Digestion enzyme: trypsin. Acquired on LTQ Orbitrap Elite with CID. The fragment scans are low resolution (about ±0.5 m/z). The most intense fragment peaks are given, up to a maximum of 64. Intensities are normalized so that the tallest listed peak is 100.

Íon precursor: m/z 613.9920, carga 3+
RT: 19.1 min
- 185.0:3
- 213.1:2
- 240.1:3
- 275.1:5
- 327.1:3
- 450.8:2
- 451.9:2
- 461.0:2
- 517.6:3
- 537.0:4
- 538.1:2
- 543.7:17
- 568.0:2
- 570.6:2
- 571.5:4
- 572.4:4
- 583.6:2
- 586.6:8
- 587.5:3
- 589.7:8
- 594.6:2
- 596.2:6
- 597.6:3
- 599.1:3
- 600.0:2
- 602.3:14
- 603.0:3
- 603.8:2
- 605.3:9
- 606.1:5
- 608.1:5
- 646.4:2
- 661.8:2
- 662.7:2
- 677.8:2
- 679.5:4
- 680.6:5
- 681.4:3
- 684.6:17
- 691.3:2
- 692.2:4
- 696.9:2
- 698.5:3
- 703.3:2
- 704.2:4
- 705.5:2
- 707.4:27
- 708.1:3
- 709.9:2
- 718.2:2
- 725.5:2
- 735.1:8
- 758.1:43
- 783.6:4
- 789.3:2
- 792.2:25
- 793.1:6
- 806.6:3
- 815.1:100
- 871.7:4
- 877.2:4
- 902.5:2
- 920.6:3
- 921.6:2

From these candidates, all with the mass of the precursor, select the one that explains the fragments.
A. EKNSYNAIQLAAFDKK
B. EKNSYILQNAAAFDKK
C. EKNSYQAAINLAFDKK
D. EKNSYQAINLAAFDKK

Which one? A, EKNSYNAIQLAAFDKK. Match counts for b and y ions: 12 for A, 9 for B, 8 for C and 9 for D.

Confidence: confident
Assignments: 792.2: y7 or y14++, 543.7: y10-H2O++, 605.3: b5-NH3, 606.1: b5-NH3 M+1, 275.1: y2, 537.0: y4, 691.3: y12++